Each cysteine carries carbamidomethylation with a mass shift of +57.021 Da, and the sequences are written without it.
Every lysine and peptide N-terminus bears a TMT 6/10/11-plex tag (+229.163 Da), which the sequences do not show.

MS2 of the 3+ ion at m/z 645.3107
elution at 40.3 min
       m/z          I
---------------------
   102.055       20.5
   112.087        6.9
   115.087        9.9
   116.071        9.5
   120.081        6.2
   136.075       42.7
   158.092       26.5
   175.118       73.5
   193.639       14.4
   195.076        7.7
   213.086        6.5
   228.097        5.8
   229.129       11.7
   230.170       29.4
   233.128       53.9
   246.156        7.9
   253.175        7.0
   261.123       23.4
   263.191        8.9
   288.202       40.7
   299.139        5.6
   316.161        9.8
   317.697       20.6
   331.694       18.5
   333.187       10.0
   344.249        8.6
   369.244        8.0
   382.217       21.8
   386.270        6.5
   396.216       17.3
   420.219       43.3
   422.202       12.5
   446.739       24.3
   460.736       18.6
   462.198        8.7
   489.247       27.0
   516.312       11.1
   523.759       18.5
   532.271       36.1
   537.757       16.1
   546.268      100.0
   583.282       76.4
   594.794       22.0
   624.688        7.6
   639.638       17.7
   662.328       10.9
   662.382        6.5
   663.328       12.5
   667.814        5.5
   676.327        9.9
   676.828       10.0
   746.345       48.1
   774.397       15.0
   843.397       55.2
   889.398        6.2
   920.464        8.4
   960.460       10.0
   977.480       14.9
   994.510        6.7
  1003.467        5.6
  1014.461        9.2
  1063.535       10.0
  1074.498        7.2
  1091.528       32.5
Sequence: RFEEEGNPYYSSAR, 0.99
Elemental formula: C82[13C]4H125N22[15N]O28; Precursor mass error: -3.4 ppm; Bond coverage: 12 of 13; Protein match: Methylcrotonoyl-CoA carboxylase beta chain, mitochondrial (Mccc2, Q3ULD5); Residues: 512-525; Species: Mus musculus; Neutral mass: 1932.910 Da
Ion assignments: y1 at 175.118; y2 at 246.156; y3 at 333.187; y4 at 420.219; y5 at 583.282; y6 at 746.345; y7 at 843.397; y7(2+) at 422.202; y9 at 1014.461; b1 at 386.270; b1(2+) at 193.639; b3 at 662.382; b3(2+) at 331.694; b4(2+) at 396.216; b5 at 920.464; b5(2+) at 460.736; b6 at 977.480; b6(2+) at 489.247; b7 at 1091.528; b7(2+) at 546.268; b8(2+) at 594.794; b9(2+) at 676.327; y1-NH3 at 158.092; y2-NH3 at 229.129; y3-NH3 at 316.161; b2-NH3 at 516.312; b4-NH3 at 774.397; b6-NH3 at 960.460; b7-NH3 at 1074.498; b7-NH3(2+) at 537.757; b9-NH3(2+) at 667.814; a7 at 1063.535; p-NH3(3+) at 639.638; internal-PY-CO at 233.128; internal-PY at 261.123; Imm-E at 102.055; Imm-R-NH3 at 112.087; Imm-F at 120.081; Imm-Y at 136.075; intact tag at 230.170; b9(2+) iso1 at 676.828

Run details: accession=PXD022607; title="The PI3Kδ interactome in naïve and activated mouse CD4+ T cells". The sample was prepared from Mus musculus. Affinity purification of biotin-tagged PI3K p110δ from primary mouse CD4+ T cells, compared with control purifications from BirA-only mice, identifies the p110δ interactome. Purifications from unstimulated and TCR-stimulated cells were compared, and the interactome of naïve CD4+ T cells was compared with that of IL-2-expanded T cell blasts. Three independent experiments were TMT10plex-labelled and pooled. Digestion protease: trypsin. Fragmentation by HCD; spectra measured on Q Exactive Plus.